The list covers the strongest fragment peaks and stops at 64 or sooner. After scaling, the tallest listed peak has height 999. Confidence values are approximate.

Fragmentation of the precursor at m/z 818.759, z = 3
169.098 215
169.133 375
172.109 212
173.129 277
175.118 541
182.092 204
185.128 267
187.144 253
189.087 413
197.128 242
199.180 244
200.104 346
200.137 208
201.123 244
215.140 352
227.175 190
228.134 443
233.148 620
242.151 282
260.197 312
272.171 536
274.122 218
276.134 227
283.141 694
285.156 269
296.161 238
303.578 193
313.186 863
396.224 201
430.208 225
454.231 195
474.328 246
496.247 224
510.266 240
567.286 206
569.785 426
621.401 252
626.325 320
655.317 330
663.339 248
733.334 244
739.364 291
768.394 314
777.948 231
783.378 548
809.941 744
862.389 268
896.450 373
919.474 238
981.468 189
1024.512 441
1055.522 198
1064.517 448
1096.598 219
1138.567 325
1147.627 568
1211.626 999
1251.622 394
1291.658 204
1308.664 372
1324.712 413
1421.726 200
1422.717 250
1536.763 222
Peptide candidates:
* FQEHLQLQNLGINPANIGFSTL: 99%
PTMs: none
Molecular formula: C111H172N30O33
Theoretical neutral mass: 2453.2703 Da
Explained intensity: 30%
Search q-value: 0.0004
Taxon: Bos taurus
Residues whose order the peaks leave open: F1-Q2, E3-L5, P14-S20, T21-L22
Annotation: [(233.148, "y2 +TL"), (919.474, "y9"), (276.134, "b2 +FQ"), (655.317, "b5 +EHL"), (783.378, "b6 +Q"), (896.450, "b7 +L"), (1024.512, "b8 +Q"), (1138.567, "b9 +N"), (569.785, "b9(2+)"), (626.325, "b10(2+) +L"), (1308.664, "b11 +G"), (1421.726, "b12 +I"), (768.394, "b13(2+) +N"), (215.140, "y2-H2O"), (1291.658, "b11-NH3"), (283.141, "int. NPA"), (285.156, "int. NLG"), (396.224, "int. INPA")]

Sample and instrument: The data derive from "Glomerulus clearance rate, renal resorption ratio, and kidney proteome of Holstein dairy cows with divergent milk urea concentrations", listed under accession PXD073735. The material is from Bos taurus. Enzyme: trypsin. Acquisition was done on Q Exactive HF.